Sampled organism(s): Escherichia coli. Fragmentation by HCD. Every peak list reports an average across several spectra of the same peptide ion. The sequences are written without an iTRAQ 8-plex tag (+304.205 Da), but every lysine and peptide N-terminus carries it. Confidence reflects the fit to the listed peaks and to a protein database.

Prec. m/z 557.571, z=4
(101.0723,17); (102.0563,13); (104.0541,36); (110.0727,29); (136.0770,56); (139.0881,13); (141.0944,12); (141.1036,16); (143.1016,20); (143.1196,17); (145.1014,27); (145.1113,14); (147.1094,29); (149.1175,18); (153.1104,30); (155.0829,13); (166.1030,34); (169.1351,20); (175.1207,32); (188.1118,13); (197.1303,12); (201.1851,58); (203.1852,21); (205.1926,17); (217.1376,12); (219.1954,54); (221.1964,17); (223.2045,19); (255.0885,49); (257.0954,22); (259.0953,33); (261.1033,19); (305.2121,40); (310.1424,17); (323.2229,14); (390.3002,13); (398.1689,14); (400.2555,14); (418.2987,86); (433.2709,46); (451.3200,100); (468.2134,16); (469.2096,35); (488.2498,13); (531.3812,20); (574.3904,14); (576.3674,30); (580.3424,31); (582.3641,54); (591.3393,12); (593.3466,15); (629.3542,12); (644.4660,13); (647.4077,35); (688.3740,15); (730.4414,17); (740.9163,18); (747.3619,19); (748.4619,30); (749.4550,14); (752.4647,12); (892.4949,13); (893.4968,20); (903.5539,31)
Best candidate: LTGATPPDTGIFGIMK
Match probability: 0.90
Modified residues: only the fixed ones; Formula: C87[13C]14H167N23[15N]2O28S; Theoretical neutral mass: 2226.2543 Da; Share of listed intensity explained: 31%; Bonds covered: 7 of 15; From protein: Sulfate transporter CysZ (cysZ, P0A6J3)
Matched peaks:
y1	451.3200
y2	582.3641
y4	752.4647
b1	418.2987
b3	576.3674
b4	647.4077
b5	748.4619
b5-H2O	730.4414
a1	390.3002
int PPD	310.1424
int PPDTG	468.2134
M immonium	104.0541
whole tag	305.2121
b5 isotope	749.4550